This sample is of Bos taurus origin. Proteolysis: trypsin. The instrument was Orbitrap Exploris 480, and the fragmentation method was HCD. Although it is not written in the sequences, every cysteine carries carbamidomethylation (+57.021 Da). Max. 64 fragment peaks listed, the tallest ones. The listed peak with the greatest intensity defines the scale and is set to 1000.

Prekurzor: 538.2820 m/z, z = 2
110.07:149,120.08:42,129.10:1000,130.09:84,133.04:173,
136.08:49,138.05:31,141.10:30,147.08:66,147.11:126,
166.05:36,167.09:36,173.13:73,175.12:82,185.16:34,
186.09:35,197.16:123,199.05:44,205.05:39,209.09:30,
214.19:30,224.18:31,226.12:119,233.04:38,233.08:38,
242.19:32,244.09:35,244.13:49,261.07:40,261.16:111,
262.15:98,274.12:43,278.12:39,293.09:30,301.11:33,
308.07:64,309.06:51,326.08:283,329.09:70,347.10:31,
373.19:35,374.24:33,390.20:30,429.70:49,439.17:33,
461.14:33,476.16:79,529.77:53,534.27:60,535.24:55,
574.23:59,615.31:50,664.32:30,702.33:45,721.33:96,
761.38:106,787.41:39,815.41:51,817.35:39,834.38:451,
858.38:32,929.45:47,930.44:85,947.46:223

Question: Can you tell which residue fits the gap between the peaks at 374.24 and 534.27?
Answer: Observed 160.03, residue mass 160.03, matched to cysteine (C) with carbamidomethylation.

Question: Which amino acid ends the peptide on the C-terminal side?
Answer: K, that is, lysine.

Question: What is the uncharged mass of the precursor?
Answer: The m/z less the proton mass (1.00728), all multiplied by 2, is 1074.549 Da.

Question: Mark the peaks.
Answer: 129.10 y1-H2O, 130.09 y1-NH3, 133.04 immonium C(cam), 147.11 y1, 214.19 a2, 224.18 b2-H2O, 242.19 b2, 244.13 y2-NH3, 261.16 y2, 301.11 internal GNE, 374.24 y3, 461.14 internal GNEC, 529.77 precursor-NH3++, 534.27 y4, 702.33 b6, 787.41 a7, 815.41 b7, 817.35 y7-NH3, 834.38 y7, 929.45 b8, 930.44 y8-NH3, 947.46 y8

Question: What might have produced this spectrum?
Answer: KIGNECLNK
Probability: 99%

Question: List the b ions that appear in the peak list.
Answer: b2, b6, b7 and b8.

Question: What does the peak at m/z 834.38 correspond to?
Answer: The m/z 834.38 peak is y7, meaning the last 7 residues (GNECLNK), charge 1+.